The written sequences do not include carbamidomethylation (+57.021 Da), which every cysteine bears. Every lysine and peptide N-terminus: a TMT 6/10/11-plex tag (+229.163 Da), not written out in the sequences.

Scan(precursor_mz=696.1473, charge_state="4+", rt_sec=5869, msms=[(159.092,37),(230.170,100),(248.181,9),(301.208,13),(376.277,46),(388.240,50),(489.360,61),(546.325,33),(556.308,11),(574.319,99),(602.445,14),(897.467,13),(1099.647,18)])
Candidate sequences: {"ASWPPEWLEKPVGEDILK": "high"}
Modified residues: only the fixed ones
Elemental formula: C123[13C]12H208N25[15N]3O34
Calculated monoisotopic mass: 2780.5721 Da
Precursor error: -4.3 ppm
Share of listed intensity explained: 95%
Order taken from the database: P4-E6, W7-D15
Fragment ions: W immonium (159.09); whole tag (230.17); b1 (301.21); y1 (376.28); b2 (388.24); y2 (489.36); a3 (546.33); b3-H2O (556.31); b3 (574.32); y3 (602.45); b6 (897.47)

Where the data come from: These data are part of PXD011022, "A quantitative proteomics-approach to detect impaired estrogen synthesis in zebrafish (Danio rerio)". The sample originates from Danio rerio. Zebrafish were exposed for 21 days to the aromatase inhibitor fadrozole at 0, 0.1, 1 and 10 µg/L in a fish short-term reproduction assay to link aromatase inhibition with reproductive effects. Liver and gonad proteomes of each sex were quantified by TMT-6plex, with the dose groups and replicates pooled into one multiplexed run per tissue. The sample: material: liver; time: 21 days exposure. The protease used was trypsin. Mass spectrometer: Q Exactive.